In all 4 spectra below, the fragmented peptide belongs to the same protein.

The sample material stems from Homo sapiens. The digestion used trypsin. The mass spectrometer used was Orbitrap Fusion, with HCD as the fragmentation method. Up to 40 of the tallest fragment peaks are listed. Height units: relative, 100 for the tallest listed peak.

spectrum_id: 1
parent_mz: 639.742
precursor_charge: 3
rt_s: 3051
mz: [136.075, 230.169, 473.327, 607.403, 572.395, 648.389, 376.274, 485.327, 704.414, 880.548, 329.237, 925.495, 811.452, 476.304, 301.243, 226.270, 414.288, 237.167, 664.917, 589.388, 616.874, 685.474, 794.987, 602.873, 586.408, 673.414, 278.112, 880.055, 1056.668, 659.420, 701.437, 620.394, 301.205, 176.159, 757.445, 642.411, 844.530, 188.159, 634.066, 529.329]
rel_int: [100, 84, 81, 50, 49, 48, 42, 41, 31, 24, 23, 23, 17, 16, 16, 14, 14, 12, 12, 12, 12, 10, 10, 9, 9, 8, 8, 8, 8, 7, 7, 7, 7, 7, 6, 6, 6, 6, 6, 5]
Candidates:
#1 (+229.16)-VFLN(+0.98)GNK(+229.16)LPVK(+229.16) (fairly confident, 95%)
Identified fragments: 230.169 tag ion | 607.403 y7++ | 572.395 y3 | 376.274 y1 | 704.414 b4 | 329.237 b1 | 476.304 b2 | 301.243 a1 | 664.917 y8++ | 589.388 b3 | 616.874 b7++ | 685.474 y4 | 794.987 y10++ | 673.414 b8++ | 642.411 int GNK(+229.16)L | 634.066 parent-NH3+++ | 529.329 int GNK(+229.16)

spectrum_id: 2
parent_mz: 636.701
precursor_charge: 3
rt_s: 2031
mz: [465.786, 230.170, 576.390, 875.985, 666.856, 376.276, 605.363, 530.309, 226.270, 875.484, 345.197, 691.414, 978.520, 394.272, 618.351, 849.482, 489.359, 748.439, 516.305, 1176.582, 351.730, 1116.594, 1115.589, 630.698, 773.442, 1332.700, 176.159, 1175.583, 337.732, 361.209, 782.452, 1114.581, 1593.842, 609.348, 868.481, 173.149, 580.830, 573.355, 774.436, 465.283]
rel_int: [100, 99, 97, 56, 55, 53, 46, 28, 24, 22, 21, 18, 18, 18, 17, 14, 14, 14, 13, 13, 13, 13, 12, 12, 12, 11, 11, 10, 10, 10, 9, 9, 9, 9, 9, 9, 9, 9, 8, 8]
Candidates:
#1 (+229.16)-DK(+229.16)LDETGN(+0.98)SLK(+229.16) (confident, 99%)
Identified fragments: 465.786 b4++ | 230.170 tag ion | 576.390 y3 | 666.856 b8++ | 376.276 y1 | 530.309 b5++ | 345.197 b1 | 691.414 y4 | 978.520 y7 | 849.482 y6 | 489.359 y2 | 748.439 y5 | 351.730 b2++ | 630.698 parent-H2O+++ | 773.442 y10-H2O++ | 1332.700 b8 | 782.452 y10++ | 609.348 b7++ | 580.830 b6++

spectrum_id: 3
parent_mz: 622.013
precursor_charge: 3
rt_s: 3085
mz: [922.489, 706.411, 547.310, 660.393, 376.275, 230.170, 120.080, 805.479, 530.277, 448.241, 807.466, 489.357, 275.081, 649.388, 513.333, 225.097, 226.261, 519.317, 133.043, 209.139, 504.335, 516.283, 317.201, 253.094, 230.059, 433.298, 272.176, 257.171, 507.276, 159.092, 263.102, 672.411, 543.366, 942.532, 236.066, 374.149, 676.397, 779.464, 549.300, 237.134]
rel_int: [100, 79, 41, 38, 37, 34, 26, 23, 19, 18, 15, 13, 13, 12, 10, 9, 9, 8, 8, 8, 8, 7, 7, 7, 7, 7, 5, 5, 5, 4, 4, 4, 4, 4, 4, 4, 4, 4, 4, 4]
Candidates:
#1 (+229.16)-SMVLFDHVGC(+57.02)LK(+229.16) (confident, 99%)
Identified fragments: 922.489 b6 | 706.411 y4 | 547.310 b3 | 660.393 b4 | 376.275 y1 | 230.170 tag ion | 120.080 immonium F | 805.479 y5 | 530.277 b7++ | 448.241 b2 | 807.466 b5 | 489.357 y2 | 649.388 y3 | 225.097 int DH-CO | 519.317 a3 | 133.043 immonium C(cam) | 209.139 int HV-CO | 317.201 b1 | 253.094 int DH | 263.102 int FD | 942.532 y6 | 779.464 a5 | 237.134 int HV

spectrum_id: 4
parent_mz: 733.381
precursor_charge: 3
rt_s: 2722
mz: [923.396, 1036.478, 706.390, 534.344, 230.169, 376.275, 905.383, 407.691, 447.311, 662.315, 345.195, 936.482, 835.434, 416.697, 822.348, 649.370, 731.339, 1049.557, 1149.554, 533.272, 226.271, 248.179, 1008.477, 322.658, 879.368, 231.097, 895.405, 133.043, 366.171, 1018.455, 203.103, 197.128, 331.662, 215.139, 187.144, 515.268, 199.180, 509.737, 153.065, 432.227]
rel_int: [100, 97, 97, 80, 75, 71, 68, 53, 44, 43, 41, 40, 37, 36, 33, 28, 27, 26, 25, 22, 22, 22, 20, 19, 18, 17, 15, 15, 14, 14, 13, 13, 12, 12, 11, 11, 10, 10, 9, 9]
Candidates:
#1 (+229.16)-N(+0.98)STEC(+57.02)TLILTEGDSAK(+229.16) (confident, 99%)
Identified fragments: 923.396 b6 | 1036.478 b7 | 706.390 y5 | 534.344 y3 | 230.169 tag ion | 376.275 y1 | 905.383 b6-H2O | 447.311 y2 | 662.315 b4 | 345.195 b1 | 936.482 y7 | 835.434 y6 | 822.348 b5 | 649.370 y4 | 1049.557 y8 | 1149.554 b8 | 533.272 b3 | 1008.477 a7 | 231.097 int TE | 895.405 a6 | 133.043 immonium C(cam) | 203.103 int TE-CO | 197.128 int TL-H2O | 215.139 int TL | 187.144 int TL-CO | 515.268 b3-H2O | 432.227 b2

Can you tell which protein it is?
DNA topoisomerase 2-alpha (TOP2A, P11388).